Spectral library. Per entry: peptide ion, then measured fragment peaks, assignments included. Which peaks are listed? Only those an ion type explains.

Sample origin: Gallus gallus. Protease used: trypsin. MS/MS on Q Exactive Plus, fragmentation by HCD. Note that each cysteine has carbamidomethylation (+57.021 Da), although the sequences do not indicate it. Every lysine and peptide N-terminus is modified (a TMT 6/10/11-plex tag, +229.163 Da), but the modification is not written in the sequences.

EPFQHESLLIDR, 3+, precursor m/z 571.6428
101.071 14 immonium Q
102.055 5 immonium E
110.071 100 immonium H
112.087 5 immonium R-NH3
120.081 40 immonium F
158.092 9 y1-NH3
175.119 72 y1
201.123 5 int(SL)
227.175 3 int(LL)
230.170 60 cleaved tag
239.113 4 int(HE-CO)
249.098 9 int(HE-H2O)
267.109 7 int(HE)
273.119 5 y2-NH3
290.146 3 y2
314.208 4 int(SLL)
330.166 4 int(ESL)
331.218 11 a1
359.211 48 b1
373.186 3 int(PFQ)
386.205 5 y3-NH3
403.229 6 y3
426.217 5 b5-NH3^2
434.729 8 b5^2
456.265 20 b2
490.738 4 b6-NH3^2
491.771 5 y8^2
499.244 10 b6^2
516.317 8 y4
533.761 6 b7-H2O^2
542.766 10 b7^2
565.646 3 precursor-H2O^3
575.339 11 a3
590.307 5 b8-H2O^2
603.332 29 b3
629.400 10 y5
703.397 15 b10-H2O^2
716.427 43 y6
731.389 50 b4
827.451 7 y7-H2O
845.471 33 y7
982.530 16 y8
Certainty: 0.99

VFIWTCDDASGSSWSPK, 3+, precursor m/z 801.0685
120.081 25 immonium F
133.042 6 immonium C(cam)
159.091 34 immonium W
230.169 43 cleaved tag
329.237 11 b1
376.274 46 y1
391.090 14 int(CDD)
473.327 100 y2
476.305 23 b2
492.140 6 int(TCDD)
560.359 54 y3
589.389 50 b3
775.470 26 b4
833.465 10 y5
1064.544 7 y8
1266.596 15 b8
Certainty: 0.99

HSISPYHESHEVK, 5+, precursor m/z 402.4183
102.055 24 immonium E
110.072 100 immonium H
136.076 16 immonium Y
157.097 6 int(SP-CO)
173.128 22 int(SI-CO)
183.113 12 int(SI-H2O)
184.118 14 b1^2
185.092 4 int(SP)
197.103 5 int(SH-CO)
201.123 9 int(SI)
218.629 3 b2-H2O^2
225.098 4 int(SH)
227.633 6 b2^2
230.170 33 cleaved tag
239.113 3 int(HE-CO)
249.098 3 int(HE-H2O)
267.109 12 int(HE)
284.175 3 b3^2
301.129 4 int(YH)
318.687 17 b4-H2O^2
327.692 16 b4^2
336.130 5 int(HES-H2O)
339.234 5 a1
354.139 6 int(HES)
359.249 3 y1-NH3
367.230 19 b1
371.225 6 y4^2
376.221 5 b5^2
376.275 77 y1
414.741 3 y5^2
426.266 4 a2
436.248 6 b2-H2O
452.234 3 y9^3
452.572 4 y9^3 M+1
454.262 20 b2
470.259 3 y6-H2O^2
475.344 31 y2
479.265 3 y6^2
481.249 4 y10^3
526.280 4 b7^2
547.793 12 y7^2
549.334 3 b3-H2O
567.343 8 b3
581.796 3 b8-H2O^2
590.799 6 b8^2
604.385 16 y3
614.259 3 int(PYHES)
625.311 3 b9-H2O^2
629.319 6 y8^2
634.312 5 b9^2
636.367 12 b4-H2O
654.376 13 b4
677.847 4 y9^2
741.449 3 y4
828.477 7 y5
914.496 5 b6
Certainty: 0.99

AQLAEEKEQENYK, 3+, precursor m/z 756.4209
101.071 11 immonium Q
136.076 14 immonium Y
230.170 100 cleaved tag
273.213 16 a1
301.207 25 b1
376.275 38 y1
429.265 22 b2
539.339 10 y2
542.350 14 b3
613.385 10 b4
614.872 6 b7^2
653.383 18 y3
679.392 16 b8^2
698.898 8 y7^2
742.434 7 b5
743.427 11 b9^2
750.425 8 precursor-H2O^3
750.747 34 precursor-NH3^3
763.425 7 y8^2
782.422 9 y4
807.939 11 b10^2
827.937 8 y9^2
828.435 9 y9^2 M+1
864.963 16 b11^2
871.477 10 b6
910.491 6 y5
975.517 7 y12-NH3^2
984.030 11 y12^2
1039.516 9 y6
Certainty: 0.99

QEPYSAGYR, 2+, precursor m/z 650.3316
112.087 17 immonium R-NH3
136.076 74 immonium Y
157.109 7 y1-H2O
158.093 39 y1-NH3
175.119 74 y1
230.170 80 cleaved tag
321.154 16 y2-NH3
330.234 38 a1
358.229 53 b1
378.178 11 y3-NH3
395.200 8 y3
459.275 26 a2
466.239 12 y4
487.272 76 b2
536.247 6 y5-NH3
553.272 8 y5
584.318 19 b3
641.319 19 precursor-H2O^2
719.389 8 a4
747.376 23 b4
813.390 100 y7
816.403 12 b5-H2O
834.419 32 b5
942.425 37 y8
962.481 39 b7
Certainty: 0.99

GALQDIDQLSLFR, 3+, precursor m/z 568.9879
101.071 14 immonium Q
112.087 3 immonium R-NH3
120.081 16 immonium F
158.092 6 y1-NH3
173.128 5 int(LS-CO)
175.119 22 y1
183.112 2 int(LS-H2O)
201.123 18 int(LS)
214.154 1 int(LQ-CO)
229.117 7 int(DI)
230.170 9 cleaved tag
233.164 2 int(LF-CO)
242.149 3 int(LQ)
244.092 19 int(QD)
259.196 1 a1
261.159 2 int(LF)
287.190 6 b1
296.195 2 int(LSL-H2O)
305.160 15 y2-NH3
314.205 1 int(LSL)
322.188 10 y2
330.234 7 a2
357.174 6 int(LQD)
358.228 43 b2
373.221 3 y6-H2O^2
418.242 3 y3-NH3
435.271 7 y3
443.316 10 a3
471.312 52 b3
505.274 3 y4-NH3
522.302 39 y4
571.372 4 a4
599.370 18 b4
618.360 1 y5-NH3
635.386 23 y5
697.369 8 b5-NH3
714.396 100 b5
745.432 3 y6-H2O
746.419 12 y6-NH3
763.443 21 y6
827.473 3 b6
878.470 37 y7
942.505 11 b7
991.547 4 y8
1070.564 3 b8
Certainty: 0.99